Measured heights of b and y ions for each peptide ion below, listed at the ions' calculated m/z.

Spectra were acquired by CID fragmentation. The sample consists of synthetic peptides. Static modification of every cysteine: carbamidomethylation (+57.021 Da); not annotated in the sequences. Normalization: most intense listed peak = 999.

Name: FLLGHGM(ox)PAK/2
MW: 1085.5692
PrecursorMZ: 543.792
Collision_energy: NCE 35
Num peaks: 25
218.150 11 y2
260.133 12 y5 2+
261.160 354 b2
313.176 6 b6 2+
315.203 159 y3
328.663 208 y6 2+
357.174 114 y7 2+
374.244 56 b3
386.694 13 b7 2+
413.716 999 y8 2+
431.265 37 b4
435.221 17 b8 2+
462.238 34 y4
470.258 258 y9 2+
470.739 258 b9 2+
519.260 297 y5
568.324 152 b5
625.346 41 b6
656.318 248 y6
713.340 659 y7
772.381 208 b7
826.424 562 y8
869.434 8 b8
939.508 17 y9
940.471 175 b9

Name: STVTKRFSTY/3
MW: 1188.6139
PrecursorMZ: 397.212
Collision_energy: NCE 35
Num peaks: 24
182.081 207 y1
189.087 143 b2
259.153 1 b5 2+
283.129 35 y2
288.155 9 b3
337.169 15 y5 2+
337.203 15 b6 2+
370.161 31 y3
389.203 344 b4
401.216 4 y6 2+
410.737 17 b7 2+
451.740 147 y7 2+
454.253 10 b8 2+
501.274 999 y8 2+
504.777 321 b9 2+
517.229 5 y4
517.298 5 b5
551.798 77 y9 2+
673.330 2 y5
673.399 2 b6
801.425 1 y6
820.468 5 b7
902.473 1 y7
907.500 1 b8

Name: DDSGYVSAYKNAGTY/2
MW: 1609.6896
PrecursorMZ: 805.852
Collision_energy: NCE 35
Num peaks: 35
231.061 2 b2
283.129 45 y2
318.093 9 b3
340.150 66 y3
375.115 15 b4
411.187 19 y4
444.217 3 y8 2+
525.230 48 y5
537.267 9 y10 2+
538.178 230 b5
543.741 3 b10 2+
618.798 22 y11 2+
636.281 75 b12 2+
637.246 422 b6
647.309 21 y12 2+
653.325 427 y6
664.791 45 b13 2+
690.825 57 y13 2+
715.315 728 b14 2+
724.278 160 b7
748.339 20 y14 2+
795.316 113 b8
816.389 430 y7
887.426 275 y8
958.379 303 b9
974.458 999 y9
1073.526 392 y10
1086.474 69 b10
1200.517 94 b11
1236.589 24 y11
1271.554 295 b12
1293.611 23 y12
1328.575 176 b13
1380.643 1 y13
1429.623 28 b14

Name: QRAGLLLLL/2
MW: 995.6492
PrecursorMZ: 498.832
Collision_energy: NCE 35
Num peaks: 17
245.186 209 y2
285.167 22 b2
320.200 3 b6 2+
356.204 20 b3
358.270 43 y3
376.742 173 b7 2+
413.226 27 b4
433.285 999 b8 2+
471.354 83 y4
526.310 38 b5
584.438 2 y5
639.394 70 b6
641.460 3 y6
712.497 40 y7
752.478 457 b7
865.562 80 b8
868.598 5 y8

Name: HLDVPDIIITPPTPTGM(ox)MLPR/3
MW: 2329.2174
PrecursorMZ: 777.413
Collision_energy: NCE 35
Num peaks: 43
251.150 4 b2
272.172 7 y2
332.169 1 y5 2+
366.177 1 b3
385.256 5 y3
395.708 4 b7 2+
411.204 1 y7 2+
452.250 69 b8 2+
459.730 14 y8 2+
465.246 8 b4
508.792 72 b9 2+
510.254 2 y9 2+
516.296 2 y4
559.316 177 b10 2+
562.298 2 b5
607.307 999 y11 2+
607.843 999 b11 2+
657.831 161 y12 2+
663.332 3 y5
677.325 13 b6
706.893 12 b13 2+
714.373 38 y13 2+
720.353 6 y6
755.419 4 b14 2+
790.409 50 b7
805.943 1 b15 2+
821.401 3 y7
827.457 1 y15 2+
903.493 96 b8
907.971 6 b17 2+
918.454 19 y8
933.497 10 y17 2+
1016.578 81 b9
1019.501 3 y9
1030.034 33 b19 2+
1078.560 18 b20 2+
1116.554 40 y10
1117.625 330 b10
1213.607 183 y11
1214.678 112 b11
1314.654 36 y12
1412.778 5 b13
1427.739 1 y13

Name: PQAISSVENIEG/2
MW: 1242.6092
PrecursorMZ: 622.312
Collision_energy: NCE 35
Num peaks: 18
205.082 179 y2
226.119 53 b2
297.156 143 b3
318.166 87 y3
410.240 650 b4
432.209 215 y4
497.272 257 b5
561.251 676 y5
660.320 183 y6
683.372 811 b7
747.352 130 y7
812.415 412 b8
834.384 429 y8
926.458 288 b9
947.468 56 y9
1018.505 1 y10
1039.542 999 b10
1146.564 1 y11

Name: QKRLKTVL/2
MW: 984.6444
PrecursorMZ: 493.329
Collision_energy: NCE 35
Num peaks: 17
231.170 129 y2
287.202 24 y5 2+
327.724 75 b5 2+
332.218 43 y3
365.253 4 y6 2+
378.248 89 b6 2+
413.262 44 b3
427.782 999 b7 2+
429.300 69 y7 2+
460.313 72 y4
526.346 38 b4
573.397 52 y5
654.441 479 b5
729.498 89 y6
755.489 60 b6
854.557 16 b7
857.593 15 y7

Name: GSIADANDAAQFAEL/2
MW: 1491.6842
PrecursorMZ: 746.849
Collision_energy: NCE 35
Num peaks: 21
258.145 95 b3
261.145 193 y2
329.182 249 b4
332.182 142 y3
444.209 191 b5
479.250 522 y4
515.246 295 b6
607.309 738 y5
629.289 528 b7
678.346 587 y6
815.353 502 b9
864.410 576 y8
886.390 733 b10
978.453 404 y9
1014.449 999 b11
1049.490 306 y10
1161.517 561 b12
1164.517 527 y11
1232.554 838 b13
1235.554 207 y12
1361.597 179 b14

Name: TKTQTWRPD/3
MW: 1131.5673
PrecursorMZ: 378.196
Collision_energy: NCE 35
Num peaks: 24
134.045 19 y1
166.102 17 b3 2+
194.103 21 y3 2+
230.132 400 b4 2+
230.150 400 b2
231.098 237 y2
280.656 418 b5 2+
287.143 204 y4 2+
331.198 80 b3
337.666 328 y5 2+
373.695 5 b6 2+
387.199 527 y3
401.696 21 y6 2+
451.746 205 b7 2+
452.220 667 y7 2+
459.256 150 b4
500.272 340 b8 2+
516.267 359 y8 2+
560.304 101 b5
573.278 999 y4
674.326 219 y5
746.383 6 b6
802.384 3 y6
903.432 1 y7

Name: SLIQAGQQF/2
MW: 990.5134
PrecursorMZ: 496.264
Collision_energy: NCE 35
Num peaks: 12
166.086 104 y1
201.123 16 b2
294.145 30 y2
314.207 27 b3
422.203 278 y3
479.225 999 y4
550.262 43 y5
570.325 35 b6
678.321 18 y6
698.383 89 b7
791.405 43 y7
826.442 103 b8

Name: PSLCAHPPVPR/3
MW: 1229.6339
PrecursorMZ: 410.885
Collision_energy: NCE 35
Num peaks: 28
175.119 16 y1
185.092 74 b2
186.124 7 y3 2+
234.650 53 y4 2+
272.172 44 y2
283.176 999 y5 2+
298.176 21 b3
333.655 246 b6 2+
351.706 28 y6 2+
371.240 47 y3
382.181 74 b7 2+
387.224 39 y7 2+
430.708 15 b8 2+
458.207 22 b4
467.240 159 y8 2+
468.293 272 y4
480.242 26 b9 2+
523.782 463 y9 2+
528.768 11 b10 2+
529.244 29 b5
565.346 365 y5
567.298 918 y10 2+
666.303 357 b6
702.405 14 y6
763.356 1 b7
773.442 9 y7
933.472 4 y8
959.477 1 b9

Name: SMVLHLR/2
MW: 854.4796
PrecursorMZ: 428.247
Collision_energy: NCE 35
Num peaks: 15
175.119 175 y1
219.080 514 b2
269.677 82 y4 2+
288.203 199 y2
318.148 373 b3
319.211 822 y5 2+
341.191 1 b6 2+
384.731 178 y6 2+
425.262 13 y3
431.232 3 b4
538.346 999 y4
568.291 98 b5
637.414 969 y5
681.375 88 b6
768.455 6 y6

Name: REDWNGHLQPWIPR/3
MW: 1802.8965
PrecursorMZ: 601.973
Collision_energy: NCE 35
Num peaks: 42
175.119 8 y1
193.132 1 y3 2+
201.093 2 b3 2+
272.172 84 y2
286.151 11 b2
286.171 11 y4 2+
294.132 1 b4 2+
334.698 93 y5 2+
351.154 4 b5 2+
379.664 13 b6 2+
385.256 35 y3
398.727 5 y6 2+
401.178 128 b3
448.194 379 b7 2+
455.269 9 y7 2+
504.736 230 b8 2+
523.798 27 y8 2+
552.309 15 y9 2+
568.765 496 b9 2+
571.335 68 y4
587.257 22 b4
609.331 6 y10 2+
617.292 11 b10 2+
668.388 999 y5
701.300 51 b5
702.370 143 y11 2+
710.331 48 b11 2+
758.322 165 b6
766.873 78 b12 2+
796.446 295 y6
815.400 17 b13 2+
824.405 15 y13 2+
895.381 134 b7
909.531 161 y7
1008.465 57 b8
1046.589 4 y8
1103.611 3 y9
1136.523 46 b9
1217.654 1 y10
1233.576 1 b10
1403.733 1 y11
1419.655 1 b11

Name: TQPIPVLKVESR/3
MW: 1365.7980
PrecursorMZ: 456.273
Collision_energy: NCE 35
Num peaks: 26
175.119 1 y1
196.100 3 y3 2+
230.114 127 b2
262.151 9 y2
327.166 1 b3
366.224 1 y6 2+
391.194 2 y3
415.758 1 y7 2+
439.279 4 b8 2+
440.250 2 b4
464.285 44 y8 2+
488.813 1 b9 2+
490.262 3 y4
520.827 5 y9 2+
537.303 1 b5
553.334 5 b10 2+
569.353 999 y10 2+
618.357 3 y5
633.382 5 y11 2+
636.372 1 b6
731.441 1 y6
749.456 1 b7
830.509 1 y7
877.551 2 b8
927.562 7 y8
976.619 1 b9